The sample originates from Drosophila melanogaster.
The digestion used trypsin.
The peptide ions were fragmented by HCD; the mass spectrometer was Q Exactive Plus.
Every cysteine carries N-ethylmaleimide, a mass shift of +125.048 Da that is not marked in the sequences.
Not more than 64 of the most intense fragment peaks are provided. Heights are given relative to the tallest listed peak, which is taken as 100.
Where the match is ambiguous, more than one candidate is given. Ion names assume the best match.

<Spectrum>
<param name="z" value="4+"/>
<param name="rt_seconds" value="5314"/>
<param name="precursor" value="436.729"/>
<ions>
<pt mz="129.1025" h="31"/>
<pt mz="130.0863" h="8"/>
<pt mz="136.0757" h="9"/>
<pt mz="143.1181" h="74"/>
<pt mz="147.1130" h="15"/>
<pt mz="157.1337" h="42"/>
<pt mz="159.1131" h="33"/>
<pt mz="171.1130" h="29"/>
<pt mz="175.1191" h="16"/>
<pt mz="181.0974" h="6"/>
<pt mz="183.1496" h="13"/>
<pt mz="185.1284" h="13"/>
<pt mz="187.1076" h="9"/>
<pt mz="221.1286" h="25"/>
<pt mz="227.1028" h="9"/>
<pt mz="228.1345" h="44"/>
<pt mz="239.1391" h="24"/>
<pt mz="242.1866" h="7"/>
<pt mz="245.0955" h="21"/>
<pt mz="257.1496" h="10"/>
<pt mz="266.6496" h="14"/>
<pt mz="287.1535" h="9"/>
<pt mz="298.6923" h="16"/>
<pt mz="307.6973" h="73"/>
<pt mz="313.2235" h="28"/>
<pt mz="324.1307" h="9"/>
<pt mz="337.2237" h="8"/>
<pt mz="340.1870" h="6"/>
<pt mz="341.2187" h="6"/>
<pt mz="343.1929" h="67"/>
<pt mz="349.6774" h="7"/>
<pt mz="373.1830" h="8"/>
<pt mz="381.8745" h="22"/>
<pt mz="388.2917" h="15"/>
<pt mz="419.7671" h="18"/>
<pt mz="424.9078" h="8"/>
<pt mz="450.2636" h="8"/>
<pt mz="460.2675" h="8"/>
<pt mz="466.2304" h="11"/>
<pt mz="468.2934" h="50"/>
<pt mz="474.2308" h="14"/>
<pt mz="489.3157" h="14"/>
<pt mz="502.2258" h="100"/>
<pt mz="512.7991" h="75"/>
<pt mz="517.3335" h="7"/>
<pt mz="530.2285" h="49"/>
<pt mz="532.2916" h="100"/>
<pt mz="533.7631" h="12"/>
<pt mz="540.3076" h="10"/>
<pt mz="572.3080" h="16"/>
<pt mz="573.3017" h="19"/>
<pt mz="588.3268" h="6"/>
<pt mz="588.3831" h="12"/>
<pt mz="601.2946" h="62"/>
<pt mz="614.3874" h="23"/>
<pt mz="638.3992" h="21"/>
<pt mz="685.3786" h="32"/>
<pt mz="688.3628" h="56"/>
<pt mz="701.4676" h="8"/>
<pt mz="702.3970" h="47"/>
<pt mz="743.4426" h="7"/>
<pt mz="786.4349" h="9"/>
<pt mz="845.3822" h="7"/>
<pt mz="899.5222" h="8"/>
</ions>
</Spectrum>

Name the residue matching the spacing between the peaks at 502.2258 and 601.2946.
Peak-to-peak difference 99.0688; matches valine (V), residue mass 99.0684.

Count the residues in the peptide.
Peptide length = 15 residues.

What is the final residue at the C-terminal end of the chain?
Lysine, i.e. K.

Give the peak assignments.
y1 = 147.1130 | y3 = 388.2917 | y4 = 517.3335 | y5 = 614.3874 | y5^2 = 307.6973 | y7 = 786.4349 | y8 = 899.5222 | y8^2 = 450.2636 | y10^2 = 572.3080 | y10^3 = 381.8745 | b3 = 373.1830 | b4 = 502.2258 | b5 = 601.2946 | b6^2 = 349.6774 | b7 = 845.3822 | y1-H2O = 129.1025 | y1-NH3 = 130.0863 | y5-H2O^2 = 298.6923 | y10-CH4SO^2 = 540.3076 | a4 = 474.2308 | a5 = 573.3017 | int. PEL = 340.1870 | int. PM[+15.9949]LGD = 530.2285

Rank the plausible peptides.
#1 TRDEVPM[+15.9949]LGDPELKK 0.99

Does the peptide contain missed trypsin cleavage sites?
2 altogether: after R2 and K14.

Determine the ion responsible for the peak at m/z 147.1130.
The annotation at m/z 147.1130 is y1, which stands for the last residue (K), charge 1+.